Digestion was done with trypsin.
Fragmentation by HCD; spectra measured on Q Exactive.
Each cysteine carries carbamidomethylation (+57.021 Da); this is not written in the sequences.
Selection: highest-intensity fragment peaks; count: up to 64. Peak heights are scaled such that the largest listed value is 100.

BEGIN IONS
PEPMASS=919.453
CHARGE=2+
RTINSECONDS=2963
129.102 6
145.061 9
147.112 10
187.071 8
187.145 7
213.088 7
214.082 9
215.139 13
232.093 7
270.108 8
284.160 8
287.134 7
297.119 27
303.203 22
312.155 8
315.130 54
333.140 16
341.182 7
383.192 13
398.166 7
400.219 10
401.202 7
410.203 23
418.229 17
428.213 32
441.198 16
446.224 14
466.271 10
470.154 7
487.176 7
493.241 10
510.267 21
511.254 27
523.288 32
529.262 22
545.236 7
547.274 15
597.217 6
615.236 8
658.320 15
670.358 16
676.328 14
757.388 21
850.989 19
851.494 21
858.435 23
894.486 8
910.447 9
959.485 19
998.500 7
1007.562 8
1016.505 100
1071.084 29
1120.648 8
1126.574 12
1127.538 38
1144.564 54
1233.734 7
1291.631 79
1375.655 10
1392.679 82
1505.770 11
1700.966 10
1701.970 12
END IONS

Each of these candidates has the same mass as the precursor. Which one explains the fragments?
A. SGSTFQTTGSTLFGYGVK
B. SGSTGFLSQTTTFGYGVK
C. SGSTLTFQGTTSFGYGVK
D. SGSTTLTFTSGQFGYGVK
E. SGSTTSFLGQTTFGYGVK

Option C.

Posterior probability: 99%
Annotated peaks:
* 1016.505 = y10
* 1392.679 = y13
* 1291.631 = y12
* 315.130 = b4-H2O
* 1144.564 = y11
* 1127.538 = y11-NH3
* 428.213 = b5-H2O
* 523.288 = y5
* 858.435 = y8
* 529.262 = b6-H2O
* 303.203 = y3
* 757.388 = y7
* 959.485 = y9
* 418.229 = a5
* 333.140 = b4
* 670.358 = y6
* 547.274 = b6
* 676.328 = b7-H2O
* 446.224 = b5
* 215.139 = TL internal
* 1505.770 = y14
* 466.271 = y4
* 1375.655 = y13-NH3
* 147.112 = y1
* 910.447 = precursor-H2O^2+
* 145.061 = b2
* 214.082 = b3-H2O
* 232.093 = b3
* 287.134 = QGT internal
* 998.500 = y10-H2O
* 187.145 = TL-CO internal
* 129.102 = y1-H2O